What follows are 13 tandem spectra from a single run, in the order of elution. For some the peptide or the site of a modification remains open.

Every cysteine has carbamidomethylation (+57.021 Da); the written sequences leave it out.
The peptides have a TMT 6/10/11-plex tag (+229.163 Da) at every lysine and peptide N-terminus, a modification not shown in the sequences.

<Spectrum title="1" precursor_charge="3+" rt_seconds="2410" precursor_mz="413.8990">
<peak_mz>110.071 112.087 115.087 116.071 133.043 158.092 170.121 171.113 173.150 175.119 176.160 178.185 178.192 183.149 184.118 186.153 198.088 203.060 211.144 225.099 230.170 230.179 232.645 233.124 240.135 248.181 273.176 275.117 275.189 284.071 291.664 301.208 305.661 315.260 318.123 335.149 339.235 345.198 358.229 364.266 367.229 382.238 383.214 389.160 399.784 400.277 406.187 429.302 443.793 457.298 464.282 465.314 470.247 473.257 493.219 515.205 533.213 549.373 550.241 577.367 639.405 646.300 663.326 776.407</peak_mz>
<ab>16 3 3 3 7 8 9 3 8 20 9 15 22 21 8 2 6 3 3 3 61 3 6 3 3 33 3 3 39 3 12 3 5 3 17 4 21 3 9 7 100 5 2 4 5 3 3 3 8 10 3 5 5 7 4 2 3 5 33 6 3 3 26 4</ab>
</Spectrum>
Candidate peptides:
  HPLLGSACR - 99%
Assigned peaks:
y1	175.12
y2	335.15
y3	406.19
y4	493.22
y5	550.24
y6	663.33
y7	776.41
b1	367.23
b1++	184.12
b2	464.28
b2++	232.65
b3	577.37
y1-NH3	158.09
y2-NH3	318.12
y3-NH3	389.16
y5-NH3	533.21
y6-NH3	646.30
a1	339.24
a3	549.37
int(LG)	171.11
int(PL-CO)	183.15
int(PL)	211.14
imm H	110.07
imm R-NH3	112.09
imm C(cam)	133.04
cleaved tag	230.17

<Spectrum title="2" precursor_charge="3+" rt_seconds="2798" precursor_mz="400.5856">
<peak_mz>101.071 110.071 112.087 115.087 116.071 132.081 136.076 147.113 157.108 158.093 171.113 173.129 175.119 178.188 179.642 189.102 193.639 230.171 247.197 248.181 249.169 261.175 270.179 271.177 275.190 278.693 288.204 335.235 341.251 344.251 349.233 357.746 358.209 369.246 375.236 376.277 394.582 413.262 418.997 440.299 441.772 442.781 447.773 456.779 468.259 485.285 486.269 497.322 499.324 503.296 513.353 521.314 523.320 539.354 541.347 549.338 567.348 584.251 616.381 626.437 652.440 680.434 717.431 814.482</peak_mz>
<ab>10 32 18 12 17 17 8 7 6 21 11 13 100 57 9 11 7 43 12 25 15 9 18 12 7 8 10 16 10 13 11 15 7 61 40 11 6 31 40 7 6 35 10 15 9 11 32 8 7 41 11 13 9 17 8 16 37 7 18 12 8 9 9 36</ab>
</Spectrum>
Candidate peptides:
  RPTLQSLR - 99%
Assigned peaks:
y1	175.12
y2	288.20
y3	375.24
y4	503.30
y5	616.38
y6	717.43
y7	814.48
b1++	193.64
b4++	349.23
b5++	413.26
b6++	456.78
y1-H2O	157.11
y1-NH3	158.09
y2-NH3	271.18
y3-NH3	358.21
y4-H2O	485.29
y4-NH3	486.27
b3-NH3	567.35
b4-NH3	680.43
b6-H2O++	447.77
precursor-H2O+++	394.58
imm Q	101.07
imm R-NH3	112.09
cleaved tag	230.17

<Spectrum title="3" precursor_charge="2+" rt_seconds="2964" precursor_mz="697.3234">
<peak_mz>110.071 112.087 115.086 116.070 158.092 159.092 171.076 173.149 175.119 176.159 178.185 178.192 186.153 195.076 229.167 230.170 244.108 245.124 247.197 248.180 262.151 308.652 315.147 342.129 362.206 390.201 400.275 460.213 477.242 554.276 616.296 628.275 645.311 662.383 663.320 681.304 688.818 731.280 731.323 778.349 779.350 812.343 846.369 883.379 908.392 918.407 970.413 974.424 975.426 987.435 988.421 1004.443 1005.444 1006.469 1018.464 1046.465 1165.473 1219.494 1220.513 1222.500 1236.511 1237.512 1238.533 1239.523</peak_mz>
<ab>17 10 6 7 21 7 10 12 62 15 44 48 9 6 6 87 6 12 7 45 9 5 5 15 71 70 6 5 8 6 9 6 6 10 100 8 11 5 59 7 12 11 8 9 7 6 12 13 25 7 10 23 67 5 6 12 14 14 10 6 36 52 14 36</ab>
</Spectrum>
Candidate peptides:
  CPEDWGASSR - 99%
Assigned peaks:
y1	175.12
y2	262.15
y5	477.24
y6	663.32
y7	778.35
y9	1004.44
b1	390.20
b3	616.30
b4	731.32
b6	974.42
y1-NH3	158.09
y2-NH3	245.12
y5-NH3	460.21
y6-H2O	645.31
a1	362.21
int(WGA)	315.15
int(PED)	342.13
imm R-NH3	112.09
imm W	159.09
cleaved tag	230.17

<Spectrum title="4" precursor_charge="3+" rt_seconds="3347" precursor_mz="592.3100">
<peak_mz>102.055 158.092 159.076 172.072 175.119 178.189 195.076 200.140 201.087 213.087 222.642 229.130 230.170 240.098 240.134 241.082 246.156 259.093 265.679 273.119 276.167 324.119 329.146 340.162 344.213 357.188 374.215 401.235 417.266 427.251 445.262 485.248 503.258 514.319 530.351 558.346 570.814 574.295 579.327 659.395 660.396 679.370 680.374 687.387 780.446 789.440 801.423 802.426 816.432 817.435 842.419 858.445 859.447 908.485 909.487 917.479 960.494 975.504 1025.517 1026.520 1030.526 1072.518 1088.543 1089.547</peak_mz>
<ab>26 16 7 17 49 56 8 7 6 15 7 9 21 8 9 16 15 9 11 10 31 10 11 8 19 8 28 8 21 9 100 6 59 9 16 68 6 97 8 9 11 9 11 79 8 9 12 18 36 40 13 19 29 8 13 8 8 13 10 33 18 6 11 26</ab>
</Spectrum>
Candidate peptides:
  NTIEETGNLAEQAR - 99%
Assigned peaks:
y1	175.12
y2	246.16
y3	374.22
y4	503.26
y5	574.30
y7	801.42
y8	858.45
b1	344.21
b2	445.26
b3	558.35
b4	687.39
b5	816.43
b6	917.48
b8	1088.54
y1-NH3	158.09
y2-NH3	229.13
y3-NH3	357.19
y4-H2O	485.25
b2-H2O	427.25
a2	417.27
a3	530.35
a4	659.40
int(TG)	159.08
int(GN)	172.07
int(AE)	201.09
int(EE-H2O)	241.08
int(EE)	259.09
int(TGN)	273.12
int(AEQ)	329.15
imm E	102.06
cleaved tag	230.17

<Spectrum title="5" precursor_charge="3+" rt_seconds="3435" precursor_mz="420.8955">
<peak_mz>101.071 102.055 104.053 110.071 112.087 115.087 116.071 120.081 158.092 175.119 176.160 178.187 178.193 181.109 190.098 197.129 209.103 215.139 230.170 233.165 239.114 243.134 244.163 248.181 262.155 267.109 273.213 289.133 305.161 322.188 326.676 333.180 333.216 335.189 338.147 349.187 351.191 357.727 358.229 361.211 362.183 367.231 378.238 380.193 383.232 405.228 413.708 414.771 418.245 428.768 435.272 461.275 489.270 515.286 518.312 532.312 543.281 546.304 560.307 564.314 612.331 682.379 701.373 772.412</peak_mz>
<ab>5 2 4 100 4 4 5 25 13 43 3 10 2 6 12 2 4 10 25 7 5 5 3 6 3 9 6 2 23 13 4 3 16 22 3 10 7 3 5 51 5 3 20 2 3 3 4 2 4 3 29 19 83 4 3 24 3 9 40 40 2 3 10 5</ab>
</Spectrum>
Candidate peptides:
  MQAHELFR - 99%
Assigned peaks:
y1	175.12
y2	322.19
y3	435.27
y4	564.31
y5	701.37
y5++	351.19
y6	772.41
b1	361.21
b2	489.27
b3	560.31
b4++	349.19
b5++	413.71
y1-NH3	158.09
y2-NH3	305.16
y3-NH3	418.25
y4-H2O	546.30
b3-NH3	543.28
a1	333.22
a2	461.28
a3	532.31
int(AH-CO)	181.11
int(AH)	209.10
int(EL-CO)	215.14
int(HE-CO)	239.11
int(EL)	243.13
int(HE)	267.11
int(AHE)	338.15
int(HEL-H2O)	362.18
int(HEL)	380.19
imm Q	101.07
imm E	102.06
imm M	104.05
imm H	110.07
imm R-NH3	112.09
imm F	120.08
cleaved tag	230.17

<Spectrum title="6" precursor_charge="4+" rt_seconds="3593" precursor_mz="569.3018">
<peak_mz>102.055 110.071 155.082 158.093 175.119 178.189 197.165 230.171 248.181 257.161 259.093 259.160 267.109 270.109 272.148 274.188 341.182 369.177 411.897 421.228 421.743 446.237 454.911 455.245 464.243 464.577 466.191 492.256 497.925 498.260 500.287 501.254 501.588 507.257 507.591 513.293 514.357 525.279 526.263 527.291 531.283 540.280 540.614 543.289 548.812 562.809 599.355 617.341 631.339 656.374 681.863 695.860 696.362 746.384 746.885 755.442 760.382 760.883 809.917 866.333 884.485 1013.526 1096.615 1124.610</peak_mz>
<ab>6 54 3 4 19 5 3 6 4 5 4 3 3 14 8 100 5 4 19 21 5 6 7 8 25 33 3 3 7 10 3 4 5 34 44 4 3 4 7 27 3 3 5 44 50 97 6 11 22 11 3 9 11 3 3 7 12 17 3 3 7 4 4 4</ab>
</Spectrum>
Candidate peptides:
  MRVPEGPGAHEEVLPGDVR - 99%
Assigned peaks:
y1	175.12
y2	274.19
y4	446.24
y5	543.29
y5++	272.15
y6	656.37
y7	755.44
y8	884.49
y9	1013.53
b2++	259.16
b5++	421.74
b8++	527.29
b9	1124.61
b9++	562.81
b10++	631.34
b10+++	421.23
b11++	695.86
b11+++	464.24
b12++	760.38
b13++	809.92
b13+++	540.28
y1-NH3	158.09
y2-NH3	257.16
y5-H2O	525.28
y5-NH3	526.26
y9-H2O++	498.26
b2-NH3	500.29
b3-NH3	599.36
a9	1096.62
int(GP)	155.08
int(EE)	259.09
int(HE)	267.11
int(PGD)	270.11
int(PGDV)	369.18
imm E	102.06
imm H	110.07
cleaved tag	230.17
b11+++ iso1	464.58
b13+++ iso1	540.61
b11++ iso1	696.36
b12++ iso1	760.88

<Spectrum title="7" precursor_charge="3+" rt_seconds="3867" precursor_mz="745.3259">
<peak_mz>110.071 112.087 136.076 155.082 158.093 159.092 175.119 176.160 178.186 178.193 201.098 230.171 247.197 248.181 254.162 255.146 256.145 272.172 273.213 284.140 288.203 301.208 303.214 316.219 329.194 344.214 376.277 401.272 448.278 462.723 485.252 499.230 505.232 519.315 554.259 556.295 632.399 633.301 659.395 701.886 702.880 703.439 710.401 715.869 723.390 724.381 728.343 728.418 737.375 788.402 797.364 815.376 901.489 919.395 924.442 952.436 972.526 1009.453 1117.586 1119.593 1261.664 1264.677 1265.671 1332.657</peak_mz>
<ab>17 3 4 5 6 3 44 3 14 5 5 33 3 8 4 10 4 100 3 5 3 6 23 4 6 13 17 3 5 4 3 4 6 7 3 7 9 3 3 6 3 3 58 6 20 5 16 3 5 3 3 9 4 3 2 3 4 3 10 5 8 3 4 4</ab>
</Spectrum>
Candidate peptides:
  NPDGDSHGPWCYTMDPR - 99%
Assigned peaks:
y1	175.12
y2	272.17
b1	344.21
b3	556.30
b5	728.34
b6	815.38
b7	952.44
b8	1009.45
b8++	505.23
y1-NH3	158.09
y2-H2O	254.16
y2-NH3	255.15
b6-H2O	797.36
a1	316.22
a7	924.44
int(GP)	155.08
int(PW-CO)	256.15
int(PW)	284.14
imm H	110.07
imm R-NH3	112.09
imm Y	136.08
imm W	159.09
cleaved tag	230.17

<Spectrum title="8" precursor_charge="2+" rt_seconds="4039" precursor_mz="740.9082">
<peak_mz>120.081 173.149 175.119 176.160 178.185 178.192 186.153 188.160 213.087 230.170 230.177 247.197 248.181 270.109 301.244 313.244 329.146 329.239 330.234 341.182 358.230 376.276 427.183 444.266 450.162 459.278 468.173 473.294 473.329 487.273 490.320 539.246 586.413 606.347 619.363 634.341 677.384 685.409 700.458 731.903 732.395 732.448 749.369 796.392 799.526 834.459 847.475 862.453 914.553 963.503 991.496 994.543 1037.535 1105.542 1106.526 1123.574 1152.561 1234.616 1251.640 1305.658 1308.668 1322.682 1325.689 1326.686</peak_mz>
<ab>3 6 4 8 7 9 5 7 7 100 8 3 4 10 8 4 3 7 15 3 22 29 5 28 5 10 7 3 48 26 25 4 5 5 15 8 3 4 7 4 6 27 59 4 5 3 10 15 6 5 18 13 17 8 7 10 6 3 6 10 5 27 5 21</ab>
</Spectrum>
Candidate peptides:
  QEFDLENK - 99%
Assigned peaks:
y1	376.28
y2	490.32
y3	619.36
y4	732.45
y5	847.48
y6	994.54
b1	358.23
b2	487.27
b3	634.34
b4	749.37
b5	862.45
b6	991.50
b7	1105.54
y2-NH3	473.29
a1	330.23
a2	459.28
a3	606.35
a5	834.46
a6	963.50
precursor-H2O++	731.90
precursor-NH3++	732.40
imm F	120.08
cleaved tag	230.17

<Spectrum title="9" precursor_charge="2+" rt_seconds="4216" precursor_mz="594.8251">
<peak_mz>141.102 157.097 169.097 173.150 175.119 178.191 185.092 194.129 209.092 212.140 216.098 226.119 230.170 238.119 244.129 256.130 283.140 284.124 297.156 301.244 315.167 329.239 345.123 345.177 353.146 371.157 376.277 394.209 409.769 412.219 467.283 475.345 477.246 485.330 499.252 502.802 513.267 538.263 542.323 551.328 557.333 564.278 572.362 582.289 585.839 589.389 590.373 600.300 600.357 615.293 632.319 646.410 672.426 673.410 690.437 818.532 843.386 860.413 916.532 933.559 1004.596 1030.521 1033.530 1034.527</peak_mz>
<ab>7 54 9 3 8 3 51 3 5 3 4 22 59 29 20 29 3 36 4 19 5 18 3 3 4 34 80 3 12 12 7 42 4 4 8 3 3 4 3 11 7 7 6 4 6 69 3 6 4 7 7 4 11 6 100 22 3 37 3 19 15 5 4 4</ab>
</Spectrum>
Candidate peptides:
  VPMPSCLR - 85%
Assigned peaks:
y1	175.12
y5	632.32
y7	860.41
b1	329.24
b3	557.33
y5-NH3	615.29
y7-NH3	843.39
a1	301.24
cleaved tag	230.17

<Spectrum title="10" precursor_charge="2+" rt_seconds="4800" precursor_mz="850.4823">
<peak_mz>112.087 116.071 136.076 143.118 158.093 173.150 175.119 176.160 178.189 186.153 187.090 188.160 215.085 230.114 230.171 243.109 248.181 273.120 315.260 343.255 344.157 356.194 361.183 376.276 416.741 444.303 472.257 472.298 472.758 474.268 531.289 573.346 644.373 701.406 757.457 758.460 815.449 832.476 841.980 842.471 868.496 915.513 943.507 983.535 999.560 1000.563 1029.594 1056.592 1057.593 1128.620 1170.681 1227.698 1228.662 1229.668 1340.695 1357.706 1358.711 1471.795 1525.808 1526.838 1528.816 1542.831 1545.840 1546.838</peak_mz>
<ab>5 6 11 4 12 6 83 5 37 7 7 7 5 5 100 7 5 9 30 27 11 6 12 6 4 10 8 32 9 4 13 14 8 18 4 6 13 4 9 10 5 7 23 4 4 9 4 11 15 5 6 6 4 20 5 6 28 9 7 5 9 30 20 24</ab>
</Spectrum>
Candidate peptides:
  IETQNQLLGIADR - 99%
Assigned peaks:
y1	175.12
y3	361.18
y4	474.27
y5	531.29
y6	644.37
y7	757.46
y9	999.56
y11	1228.66
y12	1357.71
b1	343.26
b2	472.30
b3	573.35
b4	701.41
b5	815.45
b6	943.51
b7	1056.59
y1-NH3	158.09
y2-NH3	273.12
y3-NH3	344.16
y8-NH3	868.50
y12-NH3	1340.70
a1	315.26
a2	444.30
a6	915.51
int(TQ)	230.11
int(QN)	243.11
int(NQL)	356.19
imm R-NH3	112.09
cleaved tag	230.17

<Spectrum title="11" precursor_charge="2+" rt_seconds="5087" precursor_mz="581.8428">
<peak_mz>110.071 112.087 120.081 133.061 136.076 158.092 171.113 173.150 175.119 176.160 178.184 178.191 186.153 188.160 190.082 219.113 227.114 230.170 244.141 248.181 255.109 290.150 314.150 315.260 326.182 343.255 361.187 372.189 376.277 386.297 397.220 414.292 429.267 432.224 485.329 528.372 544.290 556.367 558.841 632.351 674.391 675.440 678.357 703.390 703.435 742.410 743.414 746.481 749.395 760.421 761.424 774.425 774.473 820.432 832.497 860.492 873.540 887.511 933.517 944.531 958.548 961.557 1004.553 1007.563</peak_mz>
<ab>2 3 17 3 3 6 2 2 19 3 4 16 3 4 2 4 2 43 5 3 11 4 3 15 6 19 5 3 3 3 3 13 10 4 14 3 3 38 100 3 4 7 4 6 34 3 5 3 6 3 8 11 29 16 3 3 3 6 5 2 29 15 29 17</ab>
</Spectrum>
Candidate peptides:
  VGVAFAVDR - 35%
  VGVAFADVR - 35%
Two adjacent residues could be the other way round.
Assigned peaks under the best match:
y1	175.12
y2	290.15
y6	678.36
b3	485.33
b4	556.37
b5	703.44
b6	774.47
b7	873.54
y1-NH3	158.09
y3-NH3	372.19
a4	528.37
a5	675.44
a6	746.48
imm R-NH3	112.09
imm F	120.08
cleaved tag	230.17

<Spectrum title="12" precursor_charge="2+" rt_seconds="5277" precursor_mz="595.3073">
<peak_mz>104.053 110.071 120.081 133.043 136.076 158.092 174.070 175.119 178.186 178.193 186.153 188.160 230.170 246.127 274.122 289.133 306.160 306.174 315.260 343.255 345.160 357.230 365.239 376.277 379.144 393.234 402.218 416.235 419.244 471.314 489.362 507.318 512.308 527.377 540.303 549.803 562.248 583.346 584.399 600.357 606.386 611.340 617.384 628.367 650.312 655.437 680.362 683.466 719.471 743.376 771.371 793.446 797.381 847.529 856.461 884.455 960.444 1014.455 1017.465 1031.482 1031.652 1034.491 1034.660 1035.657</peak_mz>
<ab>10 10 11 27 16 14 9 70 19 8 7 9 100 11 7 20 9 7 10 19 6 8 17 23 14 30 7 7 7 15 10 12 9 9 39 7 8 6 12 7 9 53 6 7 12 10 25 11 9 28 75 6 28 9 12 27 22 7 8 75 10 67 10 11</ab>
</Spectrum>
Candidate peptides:
  YFACLMR - 99%
Assigned peaks:
y1	175.12
y2	306.16
y3	419.24
y5	650.31
y6	797.38
b1	393.23
b2	540.30
b3	611.34
b4	771.37
b5	884.46
y1-NH3	158.09
y2-NH3	289.13
y3-NH3	402.22
y4-NH3	562.25
a1	365.24
a2	512.31
a3	583.35
a4	743.38
a5	856.46
int(ACL)	345.16
int(FAC)	379.14
imm M	104.05
imm F	120.08
imm C(cam)	133.04
imm Y	136.08
cleaved tag	230.17

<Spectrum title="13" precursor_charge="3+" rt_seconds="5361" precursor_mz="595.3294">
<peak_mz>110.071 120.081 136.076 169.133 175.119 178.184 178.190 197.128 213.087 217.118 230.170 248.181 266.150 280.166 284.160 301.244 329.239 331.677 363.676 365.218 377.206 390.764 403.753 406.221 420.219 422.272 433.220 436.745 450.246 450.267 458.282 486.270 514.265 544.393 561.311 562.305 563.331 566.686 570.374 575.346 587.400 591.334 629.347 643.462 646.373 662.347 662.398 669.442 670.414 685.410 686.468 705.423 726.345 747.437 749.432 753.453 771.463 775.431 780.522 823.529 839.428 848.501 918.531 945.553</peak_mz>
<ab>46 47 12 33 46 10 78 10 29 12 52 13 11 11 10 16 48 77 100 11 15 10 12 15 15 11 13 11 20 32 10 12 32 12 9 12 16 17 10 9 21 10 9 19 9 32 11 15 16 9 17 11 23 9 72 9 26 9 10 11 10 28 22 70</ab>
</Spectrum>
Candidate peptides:
  M[Oxidation]HPDIPVSVIFGAR - 99%
Assigned peaks:
y1	175.12
y4	450.25
y5	563.33
y6	662.40
y7	749.43
y8	848.50
y9	945.55
b1	377.21
b2	514.27
b4	726.35
b4++	363.68
b5	839.43
b5++	420.22
y4-NH3	433.22
b2-CH4SO	450.27
b4-CH4SO	662.35
b5-CH4SO	775.43
a2	486.27
int(PVS-H2O)	266.15
int(PVS)	284.16
imm H	110.07
imm F	120.08
cleaved tag	230.17

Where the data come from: The sample derives from Homo sapiens. Proteolysis was carried out with trypsin. Fragment spectra were generated by HCD and measured on Q Exactive.